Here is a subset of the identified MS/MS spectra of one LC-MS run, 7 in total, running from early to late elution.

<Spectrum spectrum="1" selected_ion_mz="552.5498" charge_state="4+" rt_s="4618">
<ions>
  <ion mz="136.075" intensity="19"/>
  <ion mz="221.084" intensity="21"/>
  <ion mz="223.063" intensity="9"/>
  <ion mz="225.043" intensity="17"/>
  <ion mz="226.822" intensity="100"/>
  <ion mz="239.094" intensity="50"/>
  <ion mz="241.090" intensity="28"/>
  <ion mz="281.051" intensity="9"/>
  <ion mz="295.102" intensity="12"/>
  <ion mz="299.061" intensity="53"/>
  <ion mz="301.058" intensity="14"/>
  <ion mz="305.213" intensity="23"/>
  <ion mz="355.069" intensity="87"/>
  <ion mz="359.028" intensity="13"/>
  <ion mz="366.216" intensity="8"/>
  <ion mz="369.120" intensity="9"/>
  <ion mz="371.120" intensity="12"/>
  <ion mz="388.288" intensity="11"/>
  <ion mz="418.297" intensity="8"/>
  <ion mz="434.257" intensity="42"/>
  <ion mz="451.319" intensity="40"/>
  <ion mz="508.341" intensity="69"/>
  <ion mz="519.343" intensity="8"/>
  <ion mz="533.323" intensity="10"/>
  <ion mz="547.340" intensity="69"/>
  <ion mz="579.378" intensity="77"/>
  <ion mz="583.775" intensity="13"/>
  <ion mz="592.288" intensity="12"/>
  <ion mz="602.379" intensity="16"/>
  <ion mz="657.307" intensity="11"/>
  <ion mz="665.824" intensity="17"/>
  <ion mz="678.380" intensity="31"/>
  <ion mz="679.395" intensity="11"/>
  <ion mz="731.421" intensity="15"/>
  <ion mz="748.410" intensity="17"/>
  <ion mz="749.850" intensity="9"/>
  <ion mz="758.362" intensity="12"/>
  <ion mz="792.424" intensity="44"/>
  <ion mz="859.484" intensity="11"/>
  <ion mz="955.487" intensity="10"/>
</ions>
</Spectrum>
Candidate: [+304.2071]-ELMNYNNFNAIAGK[+304.2071] (prob. 99%)
Modifications: a TMTpro tag on the N-terminus and a TMTpro tag on K14
Formula: C86[13C]14H157N21[15N]4O28S
Explained intensity: 41%
Taxon: Bdellovibrio bacteriovorus
Precursor neutral mass: 2206.170 Da
Ion assignments: 451.319 -> y1 +K[+304.2071], 508.341 -> y2 +G, 579.378 -> y3 +A, 434.257 -> b1 +[+304.2071]-E, 547.340 -> b2 +L, 678.380 -> b3 +M, 792.424 -> b4 +N, 955.487 -> b5 +Y, 519.343 -> a2, 136.075 -> Y immonium, 305.213 -> cleaved tag

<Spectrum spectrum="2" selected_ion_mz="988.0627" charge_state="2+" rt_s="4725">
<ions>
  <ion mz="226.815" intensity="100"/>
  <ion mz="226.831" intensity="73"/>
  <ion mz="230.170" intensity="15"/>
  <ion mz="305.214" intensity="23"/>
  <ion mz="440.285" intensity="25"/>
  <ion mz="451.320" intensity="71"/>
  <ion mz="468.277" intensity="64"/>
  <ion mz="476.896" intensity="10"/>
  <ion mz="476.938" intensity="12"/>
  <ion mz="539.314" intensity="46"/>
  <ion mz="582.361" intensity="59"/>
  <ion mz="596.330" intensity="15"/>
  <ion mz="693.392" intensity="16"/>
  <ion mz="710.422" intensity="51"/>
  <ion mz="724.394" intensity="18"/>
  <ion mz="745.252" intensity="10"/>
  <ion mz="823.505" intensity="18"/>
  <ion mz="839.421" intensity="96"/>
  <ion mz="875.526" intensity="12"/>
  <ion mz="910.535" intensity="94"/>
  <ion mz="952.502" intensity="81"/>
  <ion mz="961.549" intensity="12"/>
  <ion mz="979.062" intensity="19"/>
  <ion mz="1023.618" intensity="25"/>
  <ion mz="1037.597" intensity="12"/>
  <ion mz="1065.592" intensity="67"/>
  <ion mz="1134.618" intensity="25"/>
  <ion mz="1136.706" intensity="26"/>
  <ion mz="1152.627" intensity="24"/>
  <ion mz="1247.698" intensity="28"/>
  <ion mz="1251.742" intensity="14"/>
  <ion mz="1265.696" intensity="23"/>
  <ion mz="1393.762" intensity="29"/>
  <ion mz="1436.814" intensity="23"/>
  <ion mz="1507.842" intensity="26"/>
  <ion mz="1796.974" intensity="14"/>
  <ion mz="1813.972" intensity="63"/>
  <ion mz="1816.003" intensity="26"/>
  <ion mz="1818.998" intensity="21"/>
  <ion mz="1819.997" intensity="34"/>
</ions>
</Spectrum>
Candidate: [+304.2071]-YAGQDLISLQMK[+304.2071] (prob. 99%)
Modifications: a TMTpro tag on the N-terminus and a TMTpro tag on K12
Formula: C76[13C]14H149N17[15N]4O25S
Explained intensity: 72%
Taxon: Bdellovibrio bacteriovorus
Precursor neutral mass: 1974.111 Da
Ion assignments: 451.320 -> y1 +K[+304.2071], 582.361 -> y2 +M, 710.422 -> y3 +Q, 823.505 -> y4 +L, 910.535 -> y5 +S, 1023.618 -> y6 +I, 1136.706 -> y7 +L, 1251.742 -> y8 +D, 1436.814 -> y10 +GQ, 1507.842 -> y11 +A, 468.277 -> b1 +[+304.2071]-Y, 539.314 -> b2 +A, 596.330 -> b3 +G, 724.394 -> b4 +Q, 839.421 -> b5 +D, 952.502 -> b6 +L, 1065.592 -> b7 +I, 1152.627 -> b8 +S, 1265.696 -> b9 +L, 1393.762 -> b10 +Q, 693.392 -> y3-NH3, 1134.618 -> b8-H2O, 1247.698 -> b9-H2O, 440.285 -> a1, 1037.597 -> a7, 979.062 -> precursor-H2O²⁺, 305.214 -> cleaved tag

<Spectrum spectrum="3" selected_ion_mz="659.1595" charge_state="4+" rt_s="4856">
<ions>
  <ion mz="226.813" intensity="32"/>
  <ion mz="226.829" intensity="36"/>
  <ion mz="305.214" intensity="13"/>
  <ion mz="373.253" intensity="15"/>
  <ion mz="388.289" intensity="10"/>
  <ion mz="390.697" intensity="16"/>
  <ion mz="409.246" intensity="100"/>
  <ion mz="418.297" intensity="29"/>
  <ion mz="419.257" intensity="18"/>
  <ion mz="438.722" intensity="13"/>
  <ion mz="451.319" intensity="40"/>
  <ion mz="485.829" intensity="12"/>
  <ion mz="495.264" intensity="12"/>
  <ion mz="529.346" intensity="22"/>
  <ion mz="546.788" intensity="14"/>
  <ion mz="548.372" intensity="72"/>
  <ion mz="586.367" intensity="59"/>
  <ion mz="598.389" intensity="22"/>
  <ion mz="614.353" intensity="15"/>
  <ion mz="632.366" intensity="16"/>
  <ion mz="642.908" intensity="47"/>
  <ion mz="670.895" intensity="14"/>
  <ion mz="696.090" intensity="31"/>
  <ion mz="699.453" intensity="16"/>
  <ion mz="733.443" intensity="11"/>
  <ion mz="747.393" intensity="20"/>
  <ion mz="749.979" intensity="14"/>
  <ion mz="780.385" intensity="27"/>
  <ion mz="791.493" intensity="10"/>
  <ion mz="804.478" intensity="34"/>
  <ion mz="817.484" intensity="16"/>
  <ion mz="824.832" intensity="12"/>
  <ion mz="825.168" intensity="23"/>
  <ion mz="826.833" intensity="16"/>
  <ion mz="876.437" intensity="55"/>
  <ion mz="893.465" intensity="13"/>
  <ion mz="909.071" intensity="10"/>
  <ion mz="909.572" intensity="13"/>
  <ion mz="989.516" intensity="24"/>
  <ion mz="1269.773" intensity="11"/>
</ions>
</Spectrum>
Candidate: [+304.2071]-RLQDPLAELVK[+304.2071]VDPK[+304.2071] (prob. 90%)
Modifications: a TMTpro tag on the N-terminus, a TMTpro tag on K11 and a TMTpro tag on K15
Formula: C101[13C]21H208N24[15N]6O32
Explained intensity: 33%
Taxon: Bdellovibrio bacteriovorus
Precursor neutral mass: 2632.609 Da
Ion assignments: 451.319 -> y1 +K[+304.2071], 548.372 -> y2 +P, 909.071 -> y11²⁺, 817.484 -> b4, 409.246 -> b4²⁺, 614.353 -> b8²⁺, 670.895 -> b9²⁺ +L, 696.090 -> b13³⁺, 305.214 -> cleaved tag, 909.572 -> y11²⁺ isotope

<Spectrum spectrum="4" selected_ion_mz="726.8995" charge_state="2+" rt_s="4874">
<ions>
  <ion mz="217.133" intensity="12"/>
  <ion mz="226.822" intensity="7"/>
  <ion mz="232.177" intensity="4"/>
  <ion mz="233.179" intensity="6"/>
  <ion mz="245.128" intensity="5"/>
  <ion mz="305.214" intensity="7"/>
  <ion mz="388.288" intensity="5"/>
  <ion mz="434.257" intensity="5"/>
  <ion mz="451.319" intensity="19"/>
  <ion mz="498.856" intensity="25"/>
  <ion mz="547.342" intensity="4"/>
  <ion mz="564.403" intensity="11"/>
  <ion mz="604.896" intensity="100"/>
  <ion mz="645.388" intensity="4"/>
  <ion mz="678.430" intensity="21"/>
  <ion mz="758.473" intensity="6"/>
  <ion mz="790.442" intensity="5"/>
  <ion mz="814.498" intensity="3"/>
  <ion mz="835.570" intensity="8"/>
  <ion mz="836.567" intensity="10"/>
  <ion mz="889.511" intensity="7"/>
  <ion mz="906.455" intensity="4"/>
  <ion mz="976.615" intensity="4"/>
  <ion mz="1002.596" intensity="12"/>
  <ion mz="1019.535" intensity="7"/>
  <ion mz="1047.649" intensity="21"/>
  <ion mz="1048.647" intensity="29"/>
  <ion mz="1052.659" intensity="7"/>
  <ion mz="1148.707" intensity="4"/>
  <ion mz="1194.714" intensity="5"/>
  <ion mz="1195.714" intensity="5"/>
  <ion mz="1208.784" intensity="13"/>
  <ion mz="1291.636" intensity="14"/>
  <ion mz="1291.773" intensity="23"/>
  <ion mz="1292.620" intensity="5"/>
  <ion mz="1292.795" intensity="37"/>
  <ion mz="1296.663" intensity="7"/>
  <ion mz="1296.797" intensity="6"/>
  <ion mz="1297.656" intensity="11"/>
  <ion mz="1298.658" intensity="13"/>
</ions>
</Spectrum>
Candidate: [+304.2071]-EIGWLNFNR (prob. 90%)
Modifications: a TMTpro tag on the N-terminus
Formula: C61[13C]7H102N16[15N]2O17
Explained intensity: 6%
Taxon: Bdellovibrio bacteriovorus
Precursor neutral mass: 1451.784 Da
Ion assignments: 906.455 -> y7, 1019.535 -> y8 +I, 434.257 -> b1 +[+304.2071]-E, 547.342 -> b2 +I, 790.442 -> b4 +GW, 305.214 -> cleaved tag

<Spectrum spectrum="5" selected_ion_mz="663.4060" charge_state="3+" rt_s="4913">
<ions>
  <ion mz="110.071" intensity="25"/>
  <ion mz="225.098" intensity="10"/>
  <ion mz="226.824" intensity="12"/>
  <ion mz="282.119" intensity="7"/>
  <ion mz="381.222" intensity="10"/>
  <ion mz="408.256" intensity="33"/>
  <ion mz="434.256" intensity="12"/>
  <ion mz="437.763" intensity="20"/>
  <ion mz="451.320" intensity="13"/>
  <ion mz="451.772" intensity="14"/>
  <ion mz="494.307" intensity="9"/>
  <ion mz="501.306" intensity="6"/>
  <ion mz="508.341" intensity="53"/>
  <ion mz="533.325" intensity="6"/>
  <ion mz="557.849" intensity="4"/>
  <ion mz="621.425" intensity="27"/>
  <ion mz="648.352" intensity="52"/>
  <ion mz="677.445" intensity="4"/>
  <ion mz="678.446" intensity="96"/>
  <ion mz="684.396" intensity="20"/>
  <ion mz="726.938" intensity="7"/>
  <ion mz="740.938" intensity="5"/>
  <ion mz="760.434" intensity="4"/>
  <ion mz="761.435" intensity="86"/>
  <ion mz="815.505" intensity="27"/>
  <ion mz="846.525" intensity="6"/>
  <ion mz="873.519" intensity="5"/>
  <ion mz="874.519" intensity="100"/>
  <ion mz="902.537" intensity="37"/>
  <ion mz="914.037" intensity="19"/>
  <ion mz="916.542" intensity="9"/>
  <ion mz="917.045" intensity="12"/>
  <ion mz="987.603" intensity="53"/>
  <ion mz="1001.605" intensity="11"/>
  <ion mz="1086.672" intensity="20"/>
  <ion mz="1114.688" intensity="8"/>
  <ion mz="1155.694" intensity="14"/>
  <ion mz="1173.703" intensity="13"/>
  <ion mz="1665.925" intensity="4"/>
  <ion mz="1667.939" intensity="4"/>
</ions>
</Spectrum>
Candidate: [+304.2071]-EVDLLLVSHGLGK[+304.2071] (prob. 99%)
Modifications: a TMTpro tag on the N-terminus and a TMTpro tag on K13
Formula: C78[13C]14H156N18[15N]4O25
Explained intensity: 87%
Taxon: Bdellovibrio bacteriovorus
Precursor neutral mass: 1987.196 Da
Ion assignments: 451.320 -> y1 +K[+304.2071], 508.341 -> y2 +G, 621.425 -> y3 +L, 678.446 -> y4 +G, 815.505 -> y5 +H, 408.256 -> y5²⁺, 902.537 -> y6 +S, 451.772 -> y6²⁺, 1001.605 -> y7 +V, 501.306 -> y7²⁺, 1114.688 -> y8 +L, 557.849 -> y8²⁺, 434.256 -> b1 +[+304.2071]-E, 533.325 -> b2 +V, 648.352 -> b3 +D, 761.435 -> b4 +L, 874.519 -> b5 +L, 987.603 -> b6 +L, 1086.672 -> b7 +V, 1173.703 -> b8 +S, 684.396 -> b10²⁺ +HG, 740.938 -> b11²⁺ +L, 1155.694 -> b8-H2O, 846.525 -> a5, 225.098 -> internal SH, 282.119 -> internal SHG, 110.071 -> H immonium

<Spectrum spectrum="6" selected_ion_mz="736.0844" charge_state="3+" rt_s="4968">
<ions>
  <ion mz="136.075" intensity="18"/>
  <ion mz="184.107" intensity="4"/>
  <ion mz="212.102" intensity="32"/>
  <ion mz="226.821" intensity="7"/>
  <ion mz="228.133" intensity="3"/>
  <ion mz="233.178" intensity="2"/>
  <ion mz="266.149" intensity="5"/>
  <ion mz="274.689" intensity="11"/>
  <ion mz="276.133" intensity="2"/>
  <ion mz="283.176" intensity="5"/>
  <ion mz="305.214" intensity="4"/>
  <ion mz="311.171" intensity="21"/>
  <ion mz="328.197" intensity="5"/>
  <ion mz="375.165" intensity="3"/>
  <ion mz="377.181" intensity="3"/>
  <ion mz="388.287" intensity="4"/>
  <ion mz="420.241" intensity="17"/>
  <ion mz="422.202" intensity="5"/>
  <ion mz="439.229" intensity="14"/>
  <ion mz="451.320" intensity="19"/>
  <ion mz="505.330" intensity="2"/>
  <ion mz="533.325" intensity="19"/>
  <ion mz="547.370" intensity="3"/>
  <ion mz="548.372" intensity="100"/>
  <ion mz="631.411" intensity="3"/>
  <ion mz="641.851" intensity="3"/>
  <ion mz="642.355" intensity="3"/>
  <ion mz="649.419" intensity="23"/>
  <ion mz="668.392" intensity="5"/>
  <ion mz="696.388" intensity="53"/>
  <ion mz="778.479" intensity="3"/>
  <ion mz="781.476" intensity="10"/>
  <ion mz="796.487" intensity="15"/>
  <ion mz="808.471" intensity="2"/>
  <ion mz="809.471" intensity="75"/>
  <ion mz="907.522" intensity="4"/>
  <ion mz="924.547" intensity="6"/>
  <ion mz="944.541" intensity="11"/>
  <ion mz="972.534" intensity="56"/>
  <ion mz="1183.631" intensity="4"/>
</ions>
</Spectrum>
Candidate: [+304.2071]-DIYLYPNVQFTPK[+304.2071] (prob. 99%)
Modifications: a TMTpro tag on the N-terminus and a TMTpro tag on K13
Formula: C93[13C]14H162N18[15N]4O27
Explained intensity: 92%
Taxon: Bdellovibrio bacteriovorus
Precursor neutral mass: 2205.231 Da
Ion assignments: 451.320 -> y1 +K[+304.2071], 548.372 -> y2 +P, 274.689 -> y2²⁺, 649.419 -> y3 +T, 796.487 -> y4 +F, 924.547 -> y5 +Q, 420.241 -> b1 +[+304.2071]-D, 533.325 -> b2 +I, 696.388 -> b3 +Y, 809.471 -> b4 +L, 972.534 -> b5 +Y, 1183.631 -> b7 +PN, 631.411 -> y3-H2O, 778.479 -> y4-H2O, 907.522 -> y5-NH3, 505.330 -> a2, 668.392 -> a3, 781.476 -> a4, 944.541 -> a5, 184.107 -> internal PN-CO, 212.102 -> internal PN, 228.133 -> internal VQ, 276.133 -> internal QF, 311.171 -> internal PNV, 375.165 -> internal YPN, 377.181 -> internal QFT, 439.229 -> internal PNVQ, 136.075 -> Y immonium, 305.214 -> cleaved tag

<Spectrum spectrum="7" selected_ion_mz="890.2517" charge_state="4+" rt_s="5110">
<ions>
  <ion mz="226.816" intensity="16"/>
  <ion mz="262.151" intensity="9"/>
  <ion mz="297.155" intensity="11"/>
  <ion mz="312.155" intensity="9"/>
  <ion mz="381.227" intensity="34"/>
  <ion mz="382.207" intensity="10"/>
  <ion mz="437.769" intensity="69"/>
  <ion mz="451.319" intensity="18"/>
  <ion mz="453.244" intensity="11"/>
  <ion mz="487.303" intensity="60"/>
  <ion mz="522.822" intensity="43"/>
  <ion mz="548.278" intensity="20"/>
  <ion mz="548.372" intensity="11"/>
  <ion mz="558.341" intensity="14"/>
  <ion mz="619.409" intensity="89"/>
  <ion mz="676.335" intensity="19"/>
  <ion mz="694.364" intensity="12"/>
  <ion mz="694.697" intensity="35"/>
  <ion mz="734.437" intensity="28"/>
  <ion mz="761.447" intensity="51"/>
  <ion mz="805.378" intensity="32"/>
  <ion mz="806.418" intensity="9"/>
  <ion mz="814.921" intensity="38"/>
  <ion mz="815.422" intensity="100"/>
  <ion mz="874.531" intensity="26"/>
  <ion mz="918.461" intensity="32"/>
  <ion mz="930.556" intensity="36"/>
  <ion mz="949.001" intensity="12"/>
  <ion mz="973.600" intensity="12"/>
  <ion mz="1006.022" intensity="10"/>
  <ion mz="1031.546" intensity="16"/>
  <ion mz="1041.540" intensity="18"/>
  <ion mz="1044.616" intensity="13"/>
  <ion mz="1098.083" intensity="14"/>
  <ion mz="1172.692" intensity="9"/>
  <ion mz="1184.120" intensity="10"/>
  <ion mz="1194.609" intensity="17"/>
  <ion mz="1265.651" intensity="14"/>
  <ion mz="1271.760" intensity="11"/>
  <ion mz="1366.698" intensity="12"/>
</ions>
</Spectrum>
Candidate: [+304.2071]-AVSAQLVAAGVPAQTVTSIGM[+15.9949]GALNPVDPAK[+304.2071] (prob. 90%)
Modifications: a TMTpro tag on the N-terminus, oxidation on M21 and a TMTpro tag on K31
Formula: C144[13C]14H267N37[15N]4O48S
Explained intensity: 30%
Taxon: Bdellovibrio bacteriovorus
Precursor neutral mass: 3556.978 Da
Ion assignments: 451.319 -> y1 +K[+304.2071], 619.409 -> y3 +PA, 734.437 -> y4 +D, 930.556 -> y6 +PV, 761.447 -> b5, 874.531 -> b6 +L, 973.600 -> b7 +V, 1172.692 -> b10 +AAG, 1271.760 -> b11 +V, 297.155 -> internal PAQ, 312.155 -> internal PVD
Probably co-isolated: [+304.2071]-TGSMQEGSDK[+304.2071]PGLNALTAYLLEQGTQSR, 4+, precursor 890.97. Ions: 262.151 -> y2, 548.278 -> y5, 676.335 -> y6, 805.378 -> y7, 918.461 -> y8, 1031.546 -> y9, 1194.609 -> y10, 1265.651 -> y11, 1366.698 -> y12

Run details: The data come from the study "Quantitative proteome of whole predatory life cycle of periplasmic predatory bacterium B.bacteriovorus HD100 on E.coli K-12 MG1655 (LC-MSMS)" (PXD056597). Species sampled: Bdellovibrio bacteriovorus HD100. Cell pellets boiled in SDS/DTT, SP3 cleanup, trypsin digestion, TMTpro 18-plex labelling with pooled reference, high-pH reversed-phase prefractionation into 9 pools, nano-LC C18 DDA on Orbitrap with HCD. Sample details: strain: HD100 and K-12 MG1655; material: cell pellet; genotype: wild type; medium: Ca/HEPES buffer. Proteins were subjected to digestion with trypsin. Spectrometer: Orbitrap Fusion Lumos.